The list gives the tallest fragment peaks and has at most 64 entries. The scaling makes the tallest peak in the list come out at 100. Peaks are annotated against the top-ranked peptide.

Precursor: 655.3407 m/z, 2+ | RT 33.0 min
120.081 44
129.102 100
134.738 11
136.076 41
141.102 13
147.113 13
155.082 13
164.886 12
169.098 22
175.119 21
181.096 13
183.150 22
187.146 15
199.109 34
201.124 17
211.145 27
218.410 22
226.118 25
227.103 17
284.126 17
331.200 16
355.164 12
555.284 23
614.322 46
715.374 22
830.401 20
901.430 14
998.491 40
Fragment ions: 175.119 -> y1, 614.322 -> y6, 715.374 -> y7, 830.401 -> y8, 901.430 -> y9, 998.491 -> y10, 211.145 -> b2, 183.150 -> a2, 284.126 -> internal-PAD
Best candidate: LPTPADTPSGTPR
Confidence: firm
Modifications: none
Chemical formula: C56H92N16O20
Theoretical neutral mass: 1308.6674 Da
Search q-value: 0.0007
Peptide ends: one end was not made by the enzyme

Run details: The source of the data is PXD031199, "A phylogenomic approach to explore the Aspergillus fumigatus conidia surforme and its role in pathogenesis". Experimental condition: material: conidial surface peptides (trypsin shaving); medium: potato dextrose agar. Enzyme: trypsin. Instrument = Q Exactive HF.